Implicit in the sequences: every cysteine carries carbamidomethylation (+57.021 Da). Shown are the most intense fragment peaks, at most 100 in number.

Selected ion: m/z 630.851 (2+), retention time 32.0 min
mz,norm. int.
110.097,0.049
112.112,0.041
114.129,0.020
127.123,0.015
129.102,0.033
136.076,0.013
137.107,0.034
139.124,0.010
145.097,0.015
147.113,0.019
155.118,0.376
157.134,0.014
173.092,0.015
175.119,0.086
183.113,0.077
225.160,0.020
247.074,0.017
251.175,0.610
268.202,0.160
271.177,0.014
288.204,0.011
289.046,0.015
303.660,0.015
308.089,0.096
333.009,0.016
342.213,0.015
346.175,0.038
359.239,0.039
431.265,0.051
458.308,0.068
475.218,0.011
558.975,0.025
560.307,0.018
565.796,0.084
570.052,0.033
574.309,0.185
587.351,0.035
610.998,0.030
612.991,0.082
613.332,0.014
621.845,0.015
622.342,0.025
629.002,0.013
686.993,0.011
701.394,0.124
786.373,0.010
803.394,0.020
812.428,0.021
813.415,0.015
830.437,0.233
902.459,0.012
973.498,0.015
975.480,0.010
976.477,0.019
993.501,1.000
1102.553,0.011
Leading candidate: MTREREVALR
Match probability: 0.90
PTMs: none
Formula: C51H93N19O16S
Theoretical neutral mass: 1259.6768 Da
From protein: Uncharacterized protein (Fibp, Q8BTK1)
Residues: 1-10
Protein's organism: Mus musculus
Residues the ladder does not order: M1-R5
Peak identities: 175.119 -> y1, 271.177 -> y2-NH3, 288.204 -> y2, 342.213 -> y3-NH3, 359.239 -> y3, 458.308 -> y4, 587.351 -> y5, 621.845 -> parent-H2O 2+, 622.342 -> parent-NH3 2+, 803.394 -> b6, 902.459 -> b7, 973.498 -> b8

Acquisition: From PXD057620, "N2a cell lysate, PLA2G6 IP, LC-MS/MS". The sample was sourced from Mus musculus. Sample conditions: strain: N2a; material: cell lysate; treatment: PLA2G6 antibody pull-down; medium: DMEM with 10% fetal bovine serum; extract: co-immunoprecipitation, in-gel trypsin digest. Protease for the digest: trypsin. Spectra were recorded on Q Exactive using HCD fragmentation.